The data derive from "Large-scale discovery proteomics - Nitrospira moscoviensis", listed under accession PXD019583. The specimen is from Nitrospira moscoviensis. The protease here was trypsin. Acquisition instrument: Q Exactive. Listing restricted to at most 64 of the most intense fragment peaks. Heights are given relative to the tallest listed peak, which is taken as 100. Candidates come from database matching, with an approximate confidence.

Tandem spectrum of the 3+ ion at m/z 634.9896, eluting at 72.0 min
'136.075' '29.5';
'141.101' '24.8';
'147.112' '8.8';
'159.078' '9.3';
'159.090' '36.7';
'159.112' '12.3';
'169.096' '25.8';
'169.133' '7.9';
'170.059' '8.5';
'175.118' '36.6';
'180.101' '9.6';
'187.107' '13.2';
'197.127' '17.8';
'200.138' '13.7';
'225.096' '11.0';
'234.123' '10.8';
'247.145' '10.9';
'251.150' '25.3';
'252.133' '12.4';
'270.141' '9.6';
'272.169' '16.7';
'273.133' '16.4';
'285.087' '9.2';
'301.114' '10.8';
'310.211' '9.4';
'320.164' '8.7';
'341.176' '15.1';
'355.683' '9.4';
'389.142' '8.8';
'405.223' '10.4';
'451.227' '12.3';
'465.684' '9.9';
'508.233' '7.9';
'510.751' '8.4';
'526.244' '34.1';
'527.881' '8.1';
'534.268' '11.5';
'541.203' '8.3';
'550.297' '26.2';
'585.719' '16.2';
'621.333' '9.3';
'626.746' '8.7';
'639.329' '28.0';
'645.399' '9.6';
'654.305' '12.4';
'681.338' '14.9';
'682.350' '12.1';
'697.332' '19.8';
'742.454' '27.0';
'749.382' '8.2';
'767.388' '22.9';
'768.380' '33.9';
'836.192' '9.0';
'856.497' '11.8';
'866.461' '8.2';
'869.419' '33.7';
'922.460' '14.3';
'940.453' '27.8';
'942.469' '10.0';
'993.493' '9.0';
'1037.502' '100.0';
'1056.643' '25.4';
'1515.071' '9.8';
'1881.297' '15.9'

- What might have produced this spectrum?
  HSVMAIAGVPATAYEMVR
Est. probability: 99%

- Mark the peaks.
  - y_1, 175.118
- y_3, 405.223
- y_4, 534.268
- y_5, 697.332
- y_6, 768.380
- y_7, 869.419
- y_8, 940.453
- y_9, 1037.502
- b_2, 225.096
- b_5, 526.244
- b_6, 639.329
- b_6++, 320.164
- b_7++, 355.683
- b_8, 767.388
- b_9, 866.461
- y_8-H2O, 922.460
- y_9-NH3++, 510.751
- b_5-H2O, 508.233
- b_8-H2O, 749.382
- int PA-CO, 141.101
- int SV-CO, 159.112
- int PA, 169.096
- int VP-CO, 169.133
- int SV, 187.107
- int VP, 197.127
- imm Y, 136.075

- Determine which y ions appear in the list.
  y1, y3, y4, y5, y6, y7, y8 and y9.